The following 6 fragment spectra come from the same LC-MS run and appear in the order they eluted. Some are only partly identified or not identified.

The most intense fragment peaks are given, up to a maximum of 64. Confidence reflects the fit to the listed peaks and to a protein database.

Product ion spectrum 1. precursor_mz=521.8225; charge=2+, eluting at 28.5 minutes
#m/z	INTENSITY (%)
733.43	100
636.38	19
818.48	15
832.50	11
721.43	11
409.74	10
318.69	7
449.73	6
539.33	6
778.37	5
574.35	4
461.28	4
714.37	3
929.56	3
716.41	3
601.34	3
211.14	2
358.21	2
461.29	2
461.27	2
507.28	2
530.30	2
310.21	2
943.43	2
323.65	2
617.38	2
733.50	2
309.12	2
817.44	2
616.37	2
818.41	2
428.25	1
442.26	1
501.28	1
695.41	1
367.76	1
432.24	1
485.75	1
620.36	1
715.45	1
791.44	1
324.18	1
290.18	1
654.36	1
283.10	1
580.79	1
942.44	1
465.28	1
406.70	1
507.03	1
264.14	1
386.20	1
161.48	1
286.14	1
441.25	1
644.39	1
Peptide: unassigned
Precursor neutral mass: 1041.630 Da

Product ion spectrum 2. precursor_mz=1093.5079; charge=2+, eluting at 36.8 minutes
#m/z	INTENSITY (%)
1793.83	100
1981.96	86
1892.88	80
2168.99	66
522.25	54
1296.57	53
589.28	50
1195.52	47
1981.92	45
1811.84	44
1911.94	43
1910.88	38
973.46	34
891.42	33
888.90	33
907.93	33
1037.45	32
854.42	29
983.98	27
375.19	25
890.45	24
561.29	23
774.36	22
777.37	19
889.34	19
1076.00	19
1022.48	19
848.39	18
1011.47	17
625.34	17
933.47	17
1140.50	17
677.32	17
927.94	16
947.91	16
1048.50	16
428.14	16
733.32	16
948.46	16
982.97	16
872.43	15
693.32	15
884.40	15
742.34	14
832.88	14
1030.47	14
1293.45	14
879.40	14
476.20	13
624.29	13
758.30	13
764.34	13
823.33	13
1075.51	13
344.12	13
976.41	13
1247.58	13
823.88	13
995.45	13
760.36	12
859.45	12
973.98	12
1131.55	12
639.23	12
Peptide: not identified
Precursor neutral mass: 2185.001 Da

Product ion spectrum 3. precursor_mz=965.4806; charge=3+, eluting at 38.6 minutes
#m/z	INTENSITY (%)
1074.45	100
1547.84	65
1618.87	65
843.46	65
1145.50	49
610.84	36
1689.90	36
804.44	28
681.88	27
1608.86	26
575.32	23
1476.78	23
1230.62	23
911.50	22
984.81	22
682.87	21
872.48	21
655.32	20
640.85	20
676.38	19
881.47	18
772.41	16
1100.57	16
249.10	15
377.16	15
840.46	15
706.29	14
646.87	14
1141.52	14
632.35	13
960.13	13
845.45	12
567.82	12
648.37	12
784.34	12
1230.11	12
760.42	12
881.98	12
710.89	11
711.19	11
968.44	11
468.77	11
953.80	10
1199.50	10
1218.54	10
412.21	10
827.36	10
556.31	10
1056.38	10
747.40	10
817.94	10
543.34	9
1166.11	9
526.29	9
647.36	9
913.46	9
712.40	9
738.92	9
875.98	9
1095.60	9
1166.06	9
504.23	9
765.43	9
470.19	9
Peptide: unidentified
Precursor neutral mass: 2893.420 Da

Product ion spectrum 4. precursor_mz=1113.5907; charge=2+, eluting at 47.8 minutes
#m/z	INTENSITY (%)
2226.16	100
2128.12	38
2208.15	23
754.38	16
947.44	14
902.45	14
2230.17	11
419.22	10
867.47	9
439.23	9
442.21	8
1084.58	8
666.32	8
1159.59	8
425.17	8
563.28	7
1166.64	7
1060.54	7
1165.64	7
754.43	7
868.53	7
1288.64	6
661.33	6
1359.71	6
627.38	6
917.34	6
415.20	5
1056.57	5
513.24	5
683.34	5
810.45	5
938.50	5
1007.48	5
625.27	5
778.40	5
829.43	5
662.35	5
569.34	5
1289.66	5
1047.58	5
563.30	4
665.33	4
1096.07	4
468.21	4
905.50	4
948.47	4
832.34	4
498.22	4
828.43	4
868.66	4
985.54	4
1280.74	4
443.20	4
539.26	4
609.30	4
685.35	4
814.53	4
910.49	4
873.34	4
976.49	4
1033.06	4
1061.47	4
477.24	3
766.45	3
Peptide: no reliable match
Precursor neutral mass: 2225.167 Da
Part of the spectrum fits: NAAGGAALGAIAGAVIGNNVGSGSAGK (2+), giving 419.22 (y5), 442.21 (b6), 513.24 (b7), 662.35 (y8), 754.38 (b10), 867.47 (b11), 938.50 (b12), 1060.54 (y12), 1165.64 (b15)

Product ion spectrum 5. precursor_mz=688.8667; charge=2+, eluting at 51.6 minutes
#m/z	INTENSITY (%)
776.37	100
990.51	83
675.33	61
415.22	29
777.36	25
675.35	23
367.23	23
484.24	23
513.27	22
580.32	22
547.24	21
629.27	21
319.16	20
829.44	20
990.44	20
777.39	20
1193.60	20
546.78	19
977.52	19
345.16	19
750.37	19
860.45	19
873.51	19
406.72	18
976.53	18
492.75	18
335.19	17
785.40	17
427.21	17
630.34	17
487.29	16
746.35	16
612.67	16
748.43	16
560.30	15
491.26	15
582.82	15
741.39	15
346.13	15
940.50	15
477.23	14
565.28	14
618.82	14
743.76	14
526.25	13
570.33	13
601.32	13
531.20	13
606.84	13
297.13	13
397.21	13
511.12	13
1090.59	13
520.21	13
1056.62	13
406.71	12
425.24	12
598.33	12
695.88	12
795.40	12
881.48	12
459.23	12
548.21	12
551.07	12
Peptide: no confident match
Precursor neutral mass: 1375.719 Da

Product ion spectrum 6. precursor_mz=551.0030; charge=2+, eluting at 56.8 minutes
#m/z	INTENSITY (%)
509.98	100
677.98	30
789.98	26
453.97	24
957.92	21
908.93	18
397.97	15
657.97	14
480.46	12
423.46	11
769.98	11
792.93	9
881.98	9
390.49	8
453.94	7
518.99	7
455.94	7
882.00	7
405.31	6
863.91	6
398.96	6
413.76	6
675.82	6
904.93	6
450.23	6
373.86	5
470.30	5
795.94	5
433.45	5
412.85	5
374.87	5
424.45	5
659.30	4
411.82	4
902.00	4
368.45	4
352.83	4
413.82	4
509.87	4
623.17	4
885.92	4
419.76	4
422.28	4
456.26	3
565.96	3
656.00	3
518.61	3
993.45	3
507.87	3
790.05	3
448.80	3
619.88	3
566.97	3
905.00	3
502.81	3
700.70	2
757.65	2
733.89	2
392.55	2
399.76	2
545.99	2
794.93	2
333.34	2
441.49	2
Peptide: no reliable match
Precursor neutral mass: 1099.991 Da

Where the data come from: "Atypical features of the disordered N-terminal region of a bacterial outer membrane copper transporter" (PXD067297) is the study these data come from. Sample species: Caulobacter vibrioides NA1000. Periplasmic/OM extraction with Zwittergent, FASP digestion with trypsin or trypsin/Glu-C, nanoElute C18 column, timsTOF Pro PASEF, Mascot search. Sample conditions: strain: NA1000; medium: PYE. Protein cleavage by trypsin. Data acquired on timsTOF Pro.